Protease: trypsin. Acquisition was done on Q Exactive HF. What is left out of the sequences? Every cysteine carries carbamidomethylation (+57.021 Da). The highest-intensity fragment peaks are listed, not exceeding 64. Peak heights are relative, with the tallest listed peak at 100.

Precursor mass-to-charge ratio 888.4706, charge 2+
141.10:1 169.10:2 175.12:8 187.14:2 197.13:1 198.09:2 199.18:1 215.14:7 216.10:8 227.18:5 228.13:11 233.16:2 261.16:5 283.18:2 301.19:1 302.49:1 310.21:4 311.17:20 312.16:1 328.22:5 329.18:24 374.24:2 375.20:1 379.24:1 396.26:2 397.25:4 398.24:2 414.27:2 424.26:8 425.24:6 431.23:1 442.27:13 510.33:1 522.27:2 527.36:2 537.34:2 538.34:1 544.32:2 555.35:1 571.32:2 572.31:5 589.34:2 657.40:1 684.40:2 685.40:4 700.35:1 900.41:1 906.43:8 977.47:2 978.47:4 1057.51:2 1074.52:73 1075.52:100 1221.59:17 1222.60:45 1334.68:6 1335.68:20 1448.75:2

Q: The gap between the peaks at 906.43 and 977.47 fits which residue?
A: The gap equals 71.04 and corresponds to alanine (A), which has a residue mass of 71.04.

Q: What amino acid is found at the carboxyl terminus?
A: That is arginine (R).

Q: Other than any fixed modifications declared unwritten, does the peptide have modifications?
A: No.

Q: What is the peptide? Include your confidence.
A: LNTLLFPAPSAEFAER (firm)

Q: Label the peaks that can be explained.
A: 175.12 -> y1 | 375.20 -> y3 | 522.27 -> y4 | 906.43 -> y8 | 977.47 -> y9 | 1074.52 -> y10 | 1221.59 -> y11 | 1334.68 -> y12 | 228.13 -> b2 | 329.18 -> b3 | 442.27 -> b4 | 555.35 -> b5 | 1057.51 -> y10-17 | 311.17 -> b3-18 | 312.16 -> b3-17 | 424.26 -> b4-18 | 425.24 -> b4-17 | 537.34 -> b5-18 | 684.40 -> b6-18 | 685.40 -> b6-17 | 301.19 -> a3 | 414.27 -> a4 | 141.10 -> internal-PA-28 | 169.10 -> internal-PA | 187.14 -> internal-TL-28 | 197.13 -> internal-TL-18 | 198.09 -> internal-NT-18 | 199.18 -> internal-LL-28 | 215.14 -> internal-TL | 216.10 -> internal-NT | 227.18 -> internal-LL | 233.16 -> internal-LF-28 | 261.16 -> internal-LF | 310.21 -> internal-TLL-18 | 328.22 -> internal-TLL | 374.24 -> internal-LLF

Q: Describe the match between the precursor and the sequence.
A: Calculated m/z 888.4700 implies an error of +0.7 ppm.

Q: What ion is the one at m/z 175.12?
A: m/z: 175.12 | Ion: y1 | Description: the last residue (R), charge 1+